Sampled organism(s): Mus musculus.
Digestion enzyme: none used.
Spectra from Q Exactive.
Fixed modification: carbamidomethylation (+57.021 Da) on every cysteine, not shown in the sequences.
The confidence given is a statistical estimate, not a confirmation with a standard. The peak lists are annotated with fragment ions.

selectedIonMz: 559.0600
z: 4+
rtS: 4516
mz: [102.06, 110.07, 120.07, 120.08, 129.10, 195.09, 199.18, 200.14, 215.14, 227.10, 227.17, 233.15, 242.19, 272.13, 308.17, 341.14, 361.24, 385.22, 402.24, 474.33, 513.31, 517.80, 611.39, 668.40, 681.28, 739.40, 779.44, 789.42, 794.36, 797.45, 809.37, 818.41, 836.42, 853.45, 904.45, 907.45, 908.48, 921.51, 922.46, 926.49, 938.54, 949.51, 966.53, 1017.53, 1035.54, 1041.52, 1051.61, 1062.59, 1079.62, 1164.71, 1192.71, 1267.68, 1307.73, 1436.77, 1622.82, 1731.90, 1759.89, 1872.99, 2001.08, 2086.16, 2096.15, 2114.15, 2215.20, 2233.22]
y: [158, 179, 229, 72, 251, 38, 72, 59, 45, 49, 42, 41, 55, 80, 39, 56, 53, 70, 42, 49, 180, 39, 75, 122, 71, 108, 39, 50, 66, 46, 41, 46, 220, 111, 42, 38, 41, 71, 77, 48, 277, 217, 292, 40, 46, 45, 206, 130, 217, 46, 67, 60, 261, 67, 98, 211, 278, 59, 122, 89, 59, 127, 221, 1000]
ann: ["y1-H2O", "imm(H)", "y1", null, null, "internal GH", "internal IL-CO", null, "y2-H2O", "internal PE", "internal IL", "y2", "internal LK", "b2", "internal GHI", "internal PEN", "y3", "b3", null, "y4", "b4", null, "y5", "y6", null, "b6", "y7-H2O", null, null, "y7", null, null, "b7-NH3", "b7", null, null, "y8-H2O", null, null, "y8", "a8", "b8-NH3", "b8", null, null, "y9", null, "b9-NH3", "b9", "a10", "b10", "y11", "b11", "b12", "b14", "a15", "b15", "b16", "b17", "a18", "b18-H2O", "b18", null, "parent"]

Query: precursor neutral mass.
2232.211 Da, found by subtracting 1.00728 from the m/z and multiplying the difference by 4.

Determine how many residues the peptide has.
The peptide has 19 residues.

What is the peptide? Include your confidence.
RDLKPENILLDEEGHIKLT
Confidence in the match: 0.98

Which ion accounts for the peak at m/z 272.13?
mz=272.13; ion=b2; description=the first 2 residues (RD), charge 1+

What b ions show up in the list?
b2, b3, b4, b6, b7, b8, b9, b10, b11, b12, b14, b15, b16, b17 and b18.

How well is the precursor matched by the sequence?
The expected m/z is 559.0601, making the error -0.2 ppm.

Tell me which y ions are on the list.
y1, y2, y3, y4, y5, y6, y7, y8, y9 and y11.